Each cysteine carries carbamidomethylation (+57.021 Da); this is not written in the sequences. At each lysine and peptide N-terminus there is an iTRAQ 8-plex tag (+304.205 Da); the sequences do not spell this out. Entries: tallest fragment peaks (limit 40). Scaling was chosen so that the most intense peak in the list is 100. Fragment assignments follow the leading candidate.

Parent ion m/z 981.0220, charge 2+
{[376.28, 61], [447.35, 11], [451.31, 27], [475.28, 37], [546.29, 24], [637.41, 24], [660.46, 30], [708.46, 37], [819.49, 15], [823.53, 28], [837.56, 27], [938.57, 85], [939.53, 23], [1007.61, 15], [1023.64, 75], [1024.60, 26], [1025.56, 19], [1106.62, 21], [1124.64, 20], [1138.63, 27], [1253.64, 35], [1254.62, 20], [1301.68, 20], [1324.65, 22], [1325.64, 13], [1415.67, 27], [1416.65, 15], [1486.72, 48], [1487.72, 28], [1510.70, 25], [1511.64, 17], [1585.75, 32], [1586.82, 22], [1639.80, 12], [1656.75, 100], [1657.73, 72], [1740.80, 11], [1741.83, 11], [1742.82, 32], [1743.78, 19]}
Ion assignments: y1 +K at 451.31; y3 +GE at 637.41; y4 +A at 708.46; y5 +E at 837.56; y7 +SV at 1023.64; y8 +D at 1138.63; y9 +Y at 1301.68; y10 +N at 1415.67; y11 +A at 1486.72; y12 +V at 1585.75; b1 +A at 376.28; b2 +V at 475.28; b3 +A at 546.29; b4 +N at 660.46; b5 +Y at 823.53; b6 +D at 938.57; b7 +S at 1025.56; b8 +V at 1124.64; b9 +E at 1253.64; b10 +A at 1324.65; b12 +GE at 1510.70; y5-H2O at 819.49; b7-H2O at 1007.61; b8-H2O at 1106.62; a2 at 447.35; b6 M+1 at 939.53; y7 M+1 at 1024.60; b9 M+1 at 1254.62; b10 M+1 at 1325.64; y10 M+1 at 1416.65; y11 M+1 at 1487.72; b12 M+1 at 1511.64; y12 M+1 at 1586.82
Proposed sequence: AVANYDSVEAGEK - 99%
Formula: C71[13C]14H137N21[15N]2O29
Calculated monoisotopic mass: 1960.0363 Da
Precursor mass error: -3.5 ppm
Matched intensity: 79%
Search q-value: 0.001
From protein: Peroxisomal multifunctional enzyme type 2 (Hsd17b4, P97852)
Residues: 69-81
Neutral mass: 1960.029 Da

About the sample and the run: Derived from Rattus rattus. Experimental condition: material: INS-1E insulinoma cells; strain: INS-1E. Proteins were subjected to digestion with trypsin. Spectra were acquired by CID fragmentation; the instrument was LTQ Orbitrap Velos. The fragment scans are low resolution (about ±0.5 m/z).